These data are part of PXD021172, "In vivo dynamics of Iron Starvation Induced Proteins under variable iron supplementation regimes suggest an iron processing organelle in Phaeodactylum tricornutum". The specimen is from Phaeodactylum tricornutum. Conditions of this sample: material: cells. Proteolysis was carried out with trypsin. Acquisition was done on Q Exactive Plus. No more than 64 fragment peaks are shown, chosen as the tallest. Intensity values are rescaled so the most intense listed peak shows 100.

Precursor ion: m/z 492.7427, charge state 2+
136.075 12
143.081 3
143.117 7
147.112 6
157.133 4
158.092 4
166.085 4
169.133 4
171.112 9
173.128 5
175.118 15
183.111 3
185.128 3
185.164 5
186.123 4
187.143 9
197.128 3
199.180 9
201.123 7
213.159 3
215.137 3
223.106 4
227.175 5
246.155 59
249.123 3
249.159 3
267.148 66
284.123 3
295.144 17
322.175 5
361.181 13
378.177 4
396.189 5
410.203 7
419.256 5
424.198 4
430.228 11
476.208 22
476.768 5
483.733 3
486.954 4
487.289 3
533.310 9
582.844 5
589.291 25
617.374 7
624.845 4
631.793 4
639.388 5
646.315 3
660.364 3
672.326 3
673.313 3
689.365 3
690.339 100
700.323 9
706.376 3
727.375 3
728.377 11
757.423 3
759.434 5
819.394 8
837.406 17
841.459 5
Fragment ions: y1-NH3 = 158.092, y1 = 175.118, int. TI-CO = 187.143, int. TI-H2O = 197.128, int. TI = 215.137, y2 = 246.155, int. FT = 249.123, a2 = 267.148, b2 = 295.144, y3 = 361.181, b3-H2O = 378.177, b3 = 396.189, y7-H2O++ = 410.203, y4 = 476.208, p-H2O++ = 483.733, y5 = 589.291, y6-H2O = 672.326, y6-NH3 = 673.313, y6 = 690.339, y7-H2O = 819.394, y7 = 837.406
Likeliest peptide: FFTIDDAR (confident)
Mods: none; Elemental formula: C45H65N11O14; Monoisotopic mass: 983.4712 Da; Backbone bonds with an ion: 7 of 7; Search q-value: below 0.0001; Source protein: Fungal lipase-type domain-containing protein (PHATR_43856, B5Y4J7); Protein's organism: Phaeodactylum tricornutum